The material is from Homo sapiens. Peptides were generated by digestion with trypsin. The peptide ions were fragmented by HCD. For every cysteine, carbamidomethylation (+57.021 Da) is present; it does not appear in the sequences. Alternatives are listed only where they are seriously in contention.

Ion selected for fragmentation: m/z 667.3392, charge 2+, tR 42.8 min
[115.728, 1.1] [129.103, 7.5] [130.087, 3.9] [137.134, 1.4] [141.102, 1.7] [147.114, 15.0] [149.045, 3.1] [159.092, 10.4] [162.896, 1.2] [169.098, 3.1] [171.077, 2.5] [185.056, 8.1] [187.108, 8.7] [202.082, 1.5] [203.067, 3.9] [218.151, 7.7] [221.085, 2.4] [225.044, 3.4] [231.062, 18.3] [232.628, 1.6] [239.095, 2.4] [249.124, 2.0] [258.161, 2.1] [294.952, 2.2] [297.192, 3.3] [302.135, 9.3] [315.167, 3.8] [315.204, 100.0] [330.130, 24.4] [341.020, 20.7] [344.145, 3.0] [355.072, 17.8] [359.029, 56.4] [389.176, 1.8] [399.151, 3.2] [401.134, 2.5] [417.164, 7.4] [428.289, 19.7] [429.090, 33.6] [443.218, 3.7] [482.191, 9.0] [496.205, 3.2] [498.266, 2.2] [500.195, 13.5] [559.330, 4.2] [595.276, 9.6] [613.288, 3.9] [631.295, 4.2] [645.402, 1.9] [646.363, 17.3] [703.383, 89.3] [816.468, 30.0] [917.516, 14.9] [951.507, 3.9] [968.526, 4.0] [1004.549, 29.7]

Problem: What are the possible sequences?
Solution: DDVSTLGSMLPAK
Probability: 99%

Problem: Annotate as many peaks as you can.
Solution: 129.10: y1-H2O+; 130.09: y1-NH3+; 141.10: PA-CO internal; 147.11: y1+; 169.10: PA internal; 187.11: VS internal; 203.07: a2+; 218.15: y2+; 231.06: b2+; 297.19: y3-H2O+; 302.14: a3+; 315.20: y3+; 330.13: b3+; 399.15: b4-H2O+; 417.16: b4+; 428.29: y4+; 559.33: y5+; 613.29: b6-H2O+; 631.30: b6+; 646.36: y6+; 703.38: y7+; 816.47: y8+; 917.52: y9+; 1004.55: y10+

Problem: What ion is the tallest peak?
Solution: mz=315.204; ion=y3+; description=the last 3 residues (PAK), charge 1+

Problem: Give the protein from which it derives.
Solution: Polyhomeotic-like protein 1 (PHC1, P78364), residues 650 to 662.

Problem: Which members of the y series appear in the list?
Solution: y1, y2, y3, y4, y5, y6, y7, y8, y9 and y10.

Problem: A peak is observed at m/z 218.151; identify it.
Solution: The ion observed at m/z 218.151 is y2+. It represents the last 2 residues (AK), charge 1+.